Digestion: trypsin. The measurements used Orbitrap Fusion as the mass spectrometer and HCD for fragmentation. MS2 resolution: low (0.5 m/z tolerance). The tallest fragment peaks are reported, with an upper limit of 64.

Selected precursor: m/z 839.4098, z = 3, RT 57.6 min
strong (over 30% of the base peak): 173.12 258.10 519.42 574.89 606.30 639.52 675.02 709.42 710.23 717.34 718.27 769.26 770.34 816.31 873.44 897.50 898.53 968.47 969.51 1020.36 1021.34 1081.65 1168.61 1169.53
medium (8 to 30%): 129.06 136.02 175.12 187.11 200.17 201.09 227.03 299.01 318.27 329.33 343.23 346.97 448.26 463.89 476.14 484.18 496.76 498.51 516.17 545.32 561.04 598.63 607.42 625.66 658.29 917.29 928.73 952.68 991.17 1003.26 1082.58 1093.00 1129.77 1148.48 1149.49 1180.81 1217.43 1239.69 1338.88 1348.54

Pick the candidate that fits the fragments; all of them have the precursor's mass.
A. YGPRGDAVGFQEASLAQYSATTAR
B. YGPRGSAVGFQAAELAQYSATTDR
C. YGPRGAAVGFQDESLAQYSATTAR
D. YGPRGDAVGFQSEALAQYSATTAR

The answer is A, YGPRGDAVGFQEASLAQYSATTAR.

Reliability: 99%
Ions assigned: y9 at 968.47; y8 at 897.50; y7 at 769.26; y11 at 1168.61; b10 at 1020.36; b8 at 816.31; y6 at 606.30; b12(2+) at 639.52; y5 at 519.42; y8 13C at 898.53; b14-H2O(2+) at 709.42; b9 at 873.44; b11(2+) at 574.89; b7 at 717.34; y7 13C at 770.34; b13(2+) at 675.02; y9 13C at 969.51; y11 13C at 1169.53; y10 at 1081.65; b10 13C at 1021.34; b11 or y22(2+) at 1148.48; y10 13C at 1082.58; y6 13C at 607.42; y1 at 175.12; y4 at 448.26; b13 at 1348.54; y12 at 1239.69; imm(Y) at 136.02; b3 at 318.27